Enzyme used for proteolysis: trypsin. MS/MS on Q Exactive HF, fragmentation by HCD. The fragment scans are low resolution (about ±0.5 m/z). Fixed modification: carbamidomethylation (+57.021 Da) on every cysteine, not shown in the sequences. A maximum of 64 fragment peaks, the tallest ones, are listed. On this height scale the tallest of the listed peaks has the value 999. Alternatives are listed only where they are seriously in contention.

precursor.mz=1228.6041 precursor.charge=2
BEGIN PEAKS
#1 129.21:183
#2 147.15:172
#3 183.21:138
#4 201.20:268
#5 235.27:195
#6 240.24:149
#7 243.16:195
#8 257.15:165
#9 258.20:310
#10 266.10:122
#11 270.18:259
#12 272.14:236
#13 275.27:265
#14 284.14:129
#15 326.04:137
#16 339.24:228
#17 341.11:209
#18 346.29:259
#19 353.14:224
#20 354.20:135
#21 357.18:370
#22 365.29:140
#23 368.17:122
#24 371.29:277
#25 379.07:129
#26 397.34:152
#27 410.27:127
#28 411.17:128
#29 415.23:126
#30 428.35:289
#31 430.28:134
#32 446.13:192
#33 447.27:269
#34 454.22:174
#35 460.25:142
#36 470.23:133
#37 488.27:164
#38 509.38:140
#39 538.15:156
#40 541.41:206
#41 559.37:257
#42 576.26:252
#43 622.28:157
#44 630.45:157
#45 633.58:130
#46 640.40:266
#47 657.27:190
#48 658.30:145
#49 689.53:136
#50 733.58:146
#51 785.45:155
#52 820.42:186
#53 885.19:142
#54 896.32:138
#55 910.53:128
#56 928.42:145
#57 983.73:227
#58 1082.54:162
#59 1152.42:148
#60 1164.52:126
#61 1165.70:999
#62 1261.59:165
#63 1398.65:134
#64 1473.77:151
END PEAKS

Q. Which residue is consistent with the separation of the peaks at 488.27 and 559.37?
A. Subtraction gives 71.10, which matches the residue mass of alanine (A) (71.04).

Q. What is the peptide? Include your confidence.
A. LSSSLAVSTHPDAMNQQLETAQK (secure, 99%)

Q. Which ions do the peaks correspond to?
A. 357.18 b4-H2O, 258.20 y2-NH3, 447.27 y4, 201.20 b2, 640.40 b7-H2O, 275.27 y2, 270.18 b3-H2O, 346.29 y3, 559.37 b6, 576.26 y5, 983.73 b10, 541.41 b6-H2O, 129.21 y1-H2O, 147.15 y1, 257.15 y2-H2O, 1261.59 y11, 488.27 b5, 630.45 a7, 1473.77 y13, 460.25 a5, 183.21 b2-H2O, 689.53 y6, 430.28 y4-NH3, 470.23 b5-H2O

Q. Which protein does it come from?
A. Dystonin (DST, Q03001), residues 4759 to 4781.

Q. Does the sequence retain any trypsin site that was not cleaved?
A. No.

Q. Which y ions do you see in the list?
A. y1, y2, y3, y4, y5, y6, y11 and y13.